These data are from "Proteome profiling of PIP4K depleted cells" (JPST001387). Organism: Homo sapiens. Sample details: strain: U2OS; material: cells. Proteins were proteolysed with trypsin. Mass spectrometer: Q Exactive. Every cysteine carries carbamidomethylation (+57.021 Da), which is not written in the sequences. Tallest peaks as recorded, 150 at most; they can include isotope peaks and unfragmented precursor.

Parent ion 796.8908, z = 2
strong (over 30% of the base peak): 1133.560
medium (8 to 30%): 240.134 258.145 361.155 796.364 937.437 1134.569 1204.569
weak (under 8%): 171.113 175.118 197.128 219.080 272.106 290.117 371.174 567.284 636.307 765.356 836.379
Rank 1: VASMAPVTAEGFQER
Match confidence: firm
Calculated monoisotopic mass: 1591.7664 Da
Precursor mass error: +0.4 ppm
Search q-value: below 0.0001
Residues whose order the peaks leave open: V1-A2, M4-A5, P6-V7, G11-E14
Marked peaks: 171.113 -> b2; 175.118 -> y1; 197.128 -> internal PV; 219.080 -> internal SM; 240.134 -> b3-18; 258.145 -> b3; 272.106 -> internal ASM-18; 290.117 -> internal ASM; 361.155 -> internal ASMA; 371.174 -> b4-18; 567.284 -> y10(2+); 636.307 -> y5; 765.356 -> y6; 836.379 -> y7; 937.437 -> y8; 1133.560 -> y10; 1134.569 -> y10 13C